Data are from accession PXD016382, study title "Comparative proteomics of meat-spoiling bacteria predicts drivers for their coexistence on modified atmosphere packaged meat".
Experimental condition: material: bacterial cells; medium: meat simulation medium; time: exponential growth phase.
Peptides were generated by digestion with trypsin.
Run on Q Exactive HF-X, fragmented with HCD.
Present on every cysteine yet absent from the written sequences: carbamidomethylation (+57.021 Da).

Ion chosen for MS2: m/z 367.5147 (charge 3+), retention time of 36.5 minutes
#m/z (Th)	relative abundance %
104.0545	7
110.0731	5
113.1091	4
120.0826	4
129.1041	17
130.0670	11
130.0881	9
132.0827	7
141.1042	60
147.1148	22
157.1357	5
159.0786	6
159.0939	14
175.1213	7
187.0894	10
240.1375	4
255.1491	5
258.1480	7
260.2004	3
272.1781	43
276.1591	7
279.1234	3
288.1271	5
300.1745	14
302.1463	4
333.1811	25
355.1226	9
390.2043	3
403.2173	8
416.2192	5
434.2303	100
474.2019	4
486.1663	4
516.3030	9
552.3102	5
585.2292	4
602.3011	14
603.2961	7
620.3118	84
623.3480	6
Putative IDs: {"CGHMVLMPR": "90%"}
Modified residues: only the fixed ones
Formula: C45H77N15O11S3
Calculated mass: 1099.5089 Da
Explained intensity: 17%
Measured neutral mass: 1099.522 Da
Matched peaks: imm M = 104.0545 | imm H = 110.0731 | y1 = 175.1213 | y2-NH3 = 255.1491 | y2 = 272.1781 | b3 = 355.1226 | y3 = 403.2173 | b4 = 486.1663 | y4 = 516.3030 | b5 = 585.2292